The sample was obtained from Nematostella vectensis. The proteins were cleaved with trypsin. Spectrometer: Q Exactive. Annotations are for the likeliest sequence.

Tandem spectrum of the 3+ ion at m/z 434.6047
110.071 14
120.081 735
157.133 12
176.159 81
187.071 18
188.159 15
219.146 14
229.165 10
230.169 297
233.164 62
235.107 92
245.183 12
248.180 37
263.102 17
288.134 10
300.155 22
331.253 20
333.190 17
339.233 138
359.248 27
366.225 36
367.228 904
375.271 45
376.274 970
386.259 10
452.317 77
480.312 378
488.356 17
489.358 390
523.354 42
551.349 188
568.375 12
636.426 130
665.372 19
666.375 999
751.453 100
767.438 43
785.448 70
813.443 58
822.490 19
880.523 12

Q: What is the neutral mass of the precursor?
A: 1300.792 Da, calculated as (m/z − 1.00728) × 3.

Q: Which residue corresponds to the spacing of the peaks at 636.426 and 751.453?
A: The separation is 115.027, consistent with aspartate (D) at residue mass 115.027.

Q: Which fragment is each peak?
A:
- 376.27: y1
- 489.36: y2
- 245.18: y2++
- 636.43: y3
- 751.45: y4
- 822.49: y5
- 367.23: b1
- 480.31: b2
- 551.35: b3
- 666.38: b4
- 813.44: b5
- 359.25: y1-NH3
- 339.23: a1
- 452.32: a2
- 523.35: a3
- 785.45: a5
- 187.07: internal AD
- 235.11: internal DF-CO
- 263.10: internal DF
- 300.16: internal LAD
- 110.07: immonium H
- 120.08: immonium F
- 230.17: cleaved tag

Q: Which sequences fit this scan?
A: (tmt)-HLADFIK(tmt) (prob. 0.99)